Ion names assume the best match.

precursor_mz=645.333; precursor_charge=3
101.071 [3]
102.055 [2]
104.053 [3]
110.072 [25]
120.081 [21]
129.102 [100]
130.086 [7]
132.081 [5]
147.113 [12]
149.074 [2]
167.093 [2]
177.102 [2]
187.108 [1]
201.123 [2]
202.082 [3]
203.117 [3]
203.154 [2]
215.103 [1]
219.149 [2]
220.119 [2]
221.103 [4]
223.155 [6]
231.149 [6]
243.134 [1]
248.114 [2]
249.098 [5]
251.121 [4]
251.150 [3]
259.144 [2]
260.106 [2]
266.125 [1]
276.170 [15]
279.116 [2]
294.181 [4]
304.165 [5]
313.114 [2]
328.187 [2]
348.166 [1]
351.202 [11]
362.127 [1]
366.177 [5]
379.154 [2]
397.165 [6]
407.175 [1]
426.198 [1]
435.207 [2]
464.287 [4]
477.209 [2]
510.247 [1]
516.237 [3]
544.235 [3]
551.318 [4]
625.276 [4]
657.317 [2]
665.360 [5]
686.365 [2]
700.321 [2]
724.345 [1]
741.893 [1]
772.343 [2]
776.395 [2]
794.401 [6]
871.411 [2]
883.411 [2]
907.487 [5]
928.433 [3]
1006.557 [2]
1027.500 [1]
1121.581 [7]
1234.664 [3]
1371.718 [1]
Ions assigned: 101.071 (immonium Q), 102.055 (immonium E), 104.053 (immonium M), 110.072 (immonium H), 120.081 (immonium F), 129.102 (a1), 130.086 (y1-NH3), 147.113 (y1), 187.108 (internal DV-CO), 201.123 (internal SL), 202.082 (internal NS), 215.103 (internal DV), 223.155 (internal HI-CO), 243.134 (internal LE), 251.121 (internal FM-CO), 251.150 (internal HI), 260.106 (internal MQ), 266.125 (internal QH), 276.170 (a2), 279.116 (internal FM), 294.181 (y2), 304.165 (b2), 328.187 (internal IDV), 351.202 (y3), 366.177 (internal HID), 397.165 (internal MQH), 407.175 (internal FMQ), 435.207 (b3), 464.287 (y4), 510.247 (internal MQHI), 544.235 (internal FMQH), 551.318 (y5), 665.360 (y6), 686.365 (y12^2), 700.321 (b5), 776.395 (y7-H2O), 794.401 (y7), 907.487 (y8), 928.433 (b7), 1006.557 (y9), 1027.500 (b8), 1121.581 (y10), 1234.664 (y11), 1371.718 (y12)
Sequence: (cam)-VFMQHIDVLENSLGFK
Conf.: 0.75
Alternative assignments: other [0.25]
Measured neutral mass: 1932.977 Da

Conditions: This one is from Rattus norvegicus. Sample conditions: method: nanoLC-MS/MS, data-dependent acquisition, label-free. The protease used was trypsin.